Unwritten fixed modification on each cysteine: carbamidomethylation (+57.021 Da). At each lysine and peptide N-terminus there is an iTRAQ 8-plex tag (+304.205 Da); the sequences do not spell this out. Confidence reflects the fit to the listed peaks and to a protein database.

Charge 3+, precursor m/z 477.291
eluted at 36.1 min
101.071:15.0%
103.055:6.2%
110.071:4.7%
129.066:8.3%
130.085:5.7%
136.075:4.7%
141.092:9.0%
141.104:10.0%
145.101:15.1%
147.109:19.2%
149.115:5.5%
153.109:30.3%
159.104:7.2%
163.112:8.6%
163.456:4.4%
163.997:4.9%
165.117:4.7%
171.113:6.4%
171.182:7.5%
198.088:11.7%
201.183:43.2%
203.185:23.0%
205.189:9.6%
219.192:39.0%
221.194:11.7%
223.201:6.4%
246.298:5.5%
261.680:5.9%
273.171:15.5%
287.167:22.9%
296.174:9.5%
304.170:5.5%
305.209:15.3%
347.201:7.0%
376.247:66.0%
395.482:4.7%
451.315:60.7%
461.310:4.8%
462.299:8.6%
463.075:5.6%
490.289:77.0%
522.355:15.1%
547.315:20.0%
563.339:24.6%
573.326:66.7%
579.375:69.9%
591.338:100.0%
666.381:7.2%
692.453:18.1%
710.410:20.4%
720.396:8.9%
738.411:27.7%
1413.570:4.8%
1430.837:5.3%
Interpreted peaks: 591.338 = b3, 490.289 = b2, 579.375 = y3, 573.326 = b3-H2O, 376.247 = b1, 451.315 = y1, 738.411 = b4, 563.339 = a3, 710.410 = a4, 692.453 = y4, 305.209 = whole tag, 522.355 = y2, 101.071 = internal GA-CO, 720.396 = b4-H2O, 462.299 = a2, 129.066 = internal GA, 171.113 = internal LG, 261.680 = y2++
What it could be:
* ANTFLGAK (prob. 99%)
PTMs: only the fixed ones
Calculated mass: 1428.8550 Da
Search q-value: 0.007
Stretches of unproven order: none

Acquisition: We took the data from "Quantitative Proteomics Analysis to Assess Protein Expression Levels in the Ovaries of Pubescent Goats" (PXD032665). The sample was sourced from Capra hircus. Sample details: strain: Anhui white goat; material: ovary; itraq mix: prepubertal and pubertal ovaries. Peptides were produced with trypsin as the protease. Analysis was carried out on Q Exactive HF.